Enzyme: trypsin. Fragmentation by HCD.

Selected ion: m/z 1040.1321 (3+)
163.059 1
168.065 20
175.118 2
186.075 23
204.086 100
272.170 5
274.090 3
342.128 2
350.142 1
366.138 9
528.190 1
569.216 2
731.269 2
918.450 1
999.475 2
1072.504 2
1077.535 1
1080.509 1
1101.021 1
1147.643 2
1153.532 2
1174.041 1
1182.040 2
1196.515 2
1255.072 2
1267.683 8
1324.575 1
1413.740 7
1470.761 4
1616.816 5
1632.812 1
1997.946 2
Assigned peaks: none made
Candidate: unknown
Neutral mass: 3117.374 Da